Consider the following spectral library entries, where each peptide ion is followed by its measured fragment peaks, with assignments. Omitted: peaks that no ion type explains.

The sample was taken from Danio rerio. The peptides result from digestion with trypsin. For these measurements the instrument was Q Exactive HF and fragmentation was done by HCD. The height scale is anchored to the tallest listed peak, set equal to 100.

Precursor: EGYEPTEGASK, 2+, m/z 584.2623
(187.071, 10) b2 | (234.145, 9) y2 | (293.113, 13) internal-YE | (345.176, 16) y7^2 | (350.134, 12) b3 |
(362.203, 11) y4 | (592.291, 10) y6 | (689.349, 100) y7 | (800.375, 8) y8-H2O | (818.378, 9) y8
P(correct): 0.99

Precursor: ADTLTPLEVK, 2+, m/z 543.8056
(147.113, 43) y1 | (187.072, 24) b2 | (246.182, 28) y2 | (270.109, 30) b3-H2O | (288.120, 29) b3 |
(340.189, 13) internal-PLE | (441.237, 17) internal-TPLE | (441.770, 32) y8-H2O^2 | (585.360, 85) y5 | (686.407, 100) y6 |
(900.543, 19) y8
P(correct): 0.99

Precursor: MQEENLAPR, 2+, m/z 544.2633
(169.097, 7) internal-AP | (175.118, 9) y1 | (200.140, 10) internal-NL-CO | (228.134, 15) internal-NL | (243.080, 10) b2-NH3 |
(244.092, 9) internal-EN | (260.107, 26) b2 | (272.172, 28) y2 | (343.209, 30) y3 | (389.148, 9) b3 |
(456.291, 11) y4 | (469.738, 17) y8-H2O^2 | (570.335, 22) y5 | (699.377, 28) y6 | (828.420, 100) y7 |
(939.452, 15) y8-NH3 | (956.469, 11) y8
P(correct): 0.99

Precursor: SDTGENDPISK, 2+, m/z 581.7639
(147.113, 18) y1 | (159.077, 21) internal-TG | (175.071, 39) a2 | (203.066, 55) b2 | (234.145, 48) y2 |
(304.115, 19) b3 | (347.232, 11) y3 | (444.282, 100) y4 | (471.730, 27) y9-H2O^2 | (480.734, 30) y9^2 |
(572.757, 30) parent-H2O^2 | (673.350, 49) y6 | (701.236, 17) b7-H2O | (802.391, 47) y7 | (859.415, 97) y8 |
(960.458, 50) y9
P(correct): 0.99